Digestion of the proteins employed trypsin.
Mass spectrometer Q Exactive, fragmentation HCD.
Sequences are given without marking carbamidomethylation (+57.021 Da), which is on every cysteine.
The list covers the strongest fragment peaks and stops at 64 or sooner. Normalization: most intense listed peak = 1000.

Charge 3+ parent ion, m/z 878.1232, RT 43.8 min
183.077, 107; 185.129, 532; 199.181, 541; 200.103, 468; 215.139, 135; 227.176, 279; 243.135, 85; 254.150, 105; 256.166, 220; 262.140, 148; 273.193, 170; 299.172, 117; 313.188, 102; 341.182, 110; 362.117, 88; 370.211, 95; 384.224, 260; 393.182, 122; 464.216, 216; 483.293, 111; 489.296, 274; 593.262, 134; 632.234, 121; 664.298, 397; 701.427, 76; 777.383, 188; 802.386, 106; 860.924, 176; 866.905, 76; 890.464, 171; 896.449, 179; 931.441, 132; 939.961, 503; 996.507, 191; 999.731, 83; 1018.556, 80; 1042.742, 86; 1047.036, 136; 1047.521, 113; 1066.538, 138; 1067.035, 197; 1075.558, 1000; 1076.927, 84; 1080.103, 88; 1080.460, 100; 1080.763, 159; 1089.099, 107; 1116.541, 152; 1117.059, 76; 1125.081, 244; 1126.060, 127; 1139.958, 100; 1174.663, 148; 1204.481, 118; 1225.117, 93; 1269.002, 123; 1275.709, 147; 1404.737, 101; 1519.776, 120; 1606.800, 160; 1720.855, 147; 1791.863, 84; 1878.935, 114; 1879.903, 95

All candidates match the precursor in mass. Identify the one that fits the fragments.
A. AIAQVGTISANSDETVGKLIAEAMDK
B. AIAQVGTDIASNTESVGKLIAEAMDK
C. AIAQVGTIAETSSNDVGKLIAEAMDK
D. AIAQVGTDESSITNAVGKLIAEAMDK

A, namely AIAQVGTISANSDETVGKLIAEAMDK.

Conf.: very high
Peaks accounted for:
m/z 262.14: y2
m/z 393.18: y3
m/z 464.22: y4
m/z 593.26: y5
m/z 664.30: y6
m/z 777.38: y7
m/z 890.46: y8
m/z 1018.56: y9
m/z 1174.66: y11
m/z 1275.71: y12
m/z 1404.74: y13
m/z 1519.78: y14
m/z 1606.80: y15
m/z 1720.86: y16
m/z 860.92: y16^2
m/z 1791.86: y17
m/z 896.45: y17^2
m/z 1878.94: y18
m/z 939.96: y18^2
m/z 996.51: y19^2
m/z 1047.04: y20^2
m/z 1125.08: y22^2
m/z 185.13: b2
m/z 256.17: b3
m/z 384.22: b4
m/z 483.29: b5
m/z 931.44: y18-NH3^2
m/z 1066.54: y21-H2O^2
m/z 1067.04: y21-NH3^2
m/z 1116.54: y22-NH3^2
m/z 199.18: int(LI-CO)
m/z 200.10: int(AQ)
m/z 215.14: int(TI)
m/z 227.18: int(LI)
m/z 299.17: int(AQV)
m/z 313.19: int(IAQ)